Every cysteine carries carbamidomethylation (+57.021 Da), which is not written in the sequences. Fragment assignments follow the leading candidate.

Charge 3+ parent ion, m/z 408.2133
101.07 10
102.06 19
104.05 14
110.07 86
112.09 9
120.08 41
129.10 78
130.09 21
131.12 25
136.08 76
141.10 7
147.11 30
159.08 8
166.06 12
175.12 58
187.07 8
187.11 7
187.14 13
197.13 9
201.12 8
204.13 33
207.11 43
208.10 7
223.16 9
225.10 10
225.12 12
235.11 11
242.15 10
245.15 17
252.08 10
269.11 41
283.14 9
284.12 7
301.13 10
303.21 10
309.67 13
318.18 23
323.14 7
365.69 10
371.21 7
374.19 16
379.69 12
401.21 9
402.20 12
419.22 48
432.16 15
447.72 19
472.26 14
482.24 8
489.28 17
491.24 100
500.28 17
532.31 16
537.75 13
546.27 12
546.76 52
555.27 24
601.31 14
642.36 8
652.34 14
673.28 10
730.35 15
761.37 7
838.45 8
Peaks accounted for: y1+ +R 175.12, y4+ +TGR 489.28, y4++ 245.15, y5++ +E 309.67, y6++ +E 374.19, y7++ +F 447.72, y8++ +S 491.24, y9++ +Q 555.27, b2+ +LQ 242.15, y3-NH3+ 371.21, y4-NH3+ 472.26, y5-NH3+ 601.31, y6-NH3+ 730.35, y8-H2O++ 482.24, y9-H2O++ 546.27, y9-NH3++ 546.76, b2-NH3+ 225.12, imm. Q 101.07, imm. E 102.06, imm. R-NH3 112.09, imm. F 120.08
Putative peptide: LQSFEETGRR
Match confidence: good
Mods: none
Monoisotopic mass: 1221.6102 Da
Precursor mass error: +6.4 ppm
Matched intensity: 37%
Cleavages seen: 7 of 9
Protein match: Upstream activation factor subunit spp27 (DPMN_167476, A0A9D4F0V5)
Position in protein: 153-162
Measured neutral mass: 1221.618 Da

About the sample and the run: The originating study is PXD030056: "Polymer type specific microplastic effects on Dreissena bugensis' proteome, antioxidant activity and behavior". The material is from Dreissena rostriformis bugensis. The digest was prepared with trypsin. Spectra were acquired on Q Exactive HF-X.